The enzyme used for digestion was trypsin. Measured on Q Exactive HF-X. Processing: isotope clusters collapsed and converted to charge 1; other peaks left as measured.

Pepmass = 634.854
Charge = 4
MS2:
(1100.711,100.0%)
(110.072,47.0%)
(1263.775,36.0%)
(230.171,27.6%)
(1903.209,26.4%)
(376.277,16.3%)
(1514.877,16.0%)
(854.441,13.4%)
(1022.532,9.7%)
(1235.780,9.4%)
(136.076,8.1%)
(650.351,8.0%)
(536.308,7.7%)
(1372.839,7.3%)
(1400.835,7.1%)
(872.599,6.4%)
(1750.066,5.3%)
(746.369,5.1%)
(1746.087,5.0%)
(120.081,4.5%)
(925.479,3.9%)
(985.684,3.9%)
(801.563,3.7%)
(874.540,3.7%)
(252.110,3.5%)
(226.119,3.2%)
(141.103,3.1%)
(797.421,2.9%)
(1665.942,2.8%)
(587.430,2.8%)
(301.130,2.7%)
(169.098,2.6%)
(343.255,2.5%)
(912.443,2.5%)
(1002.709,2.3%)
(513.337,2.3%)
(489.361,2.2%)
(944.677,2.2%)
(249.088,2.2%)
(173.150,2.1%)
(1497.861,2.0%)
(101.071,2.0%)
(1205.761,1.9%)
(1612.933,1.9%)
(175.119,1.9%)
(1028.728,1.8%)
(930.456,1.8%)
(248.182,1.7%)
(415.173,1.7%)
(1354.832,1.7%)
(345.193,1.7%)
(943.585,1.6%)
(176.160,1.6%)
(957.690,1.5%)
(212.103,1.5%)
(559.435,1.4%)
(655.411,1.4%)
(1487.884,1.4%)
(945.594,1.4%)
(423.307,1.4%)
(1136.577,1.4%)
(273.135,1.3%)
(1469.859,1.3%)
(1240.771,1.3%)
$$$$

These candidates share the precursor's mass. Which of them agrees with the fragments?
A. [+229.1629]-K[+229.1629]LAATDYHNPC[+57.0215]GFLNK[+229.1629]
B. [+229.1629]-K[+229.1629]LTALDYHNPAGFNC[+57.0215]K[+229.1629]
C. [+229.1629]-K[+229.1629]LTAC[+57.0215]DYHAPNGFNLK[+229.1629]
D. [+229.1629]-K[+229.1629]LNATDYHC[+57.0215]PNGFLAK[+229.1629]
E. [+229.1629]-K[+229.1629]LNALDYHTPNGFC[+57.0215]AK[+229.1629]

It is B, [+229.1629]-K[+229.1629]LTALDYHNPAGFNC[+57.0215]K[+229.1629]. A count of matched b and y ions gives 2 for A, 16 for B, 5 for C, 2 for D and 5 for E.

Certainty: 99%
Labelled peaks: 1100.711 is b6 | 110.072 is imm H | 1263.775 is b7 | 230.171 is cleaved tag | 376.277 is y1 | 1514.877 is b9 | 854.441 is y5 | 1022.532 is y7 | 1235.780 is a7 | 136.076 is imm Y | 650.351 is y3 | 536.308 is y2 | 1372.839 is a8 | 1400.835 is b8 | 872.599 is b4 | 120.081 is imm F | 925.479 is y6 | 985.684 is b5 | 801.563 is b3 | 252.110 is int(HN) | 226.119 is int(PAG) | 141.103 is int(PA-CO) | 797.421 is y4 | 1665.942 is b11-NH3 | 587.430 is b1 | 301.130 is int(YH) | 169.098 is int(PA) | 1497.861 is b9-NH3 | 415.173 is int(YHN) | 957.690 is a5 | 212.103 is int(NP) | 559.435 is a1 | 1136.577 is y8 | 273.135 is int(YH-CO)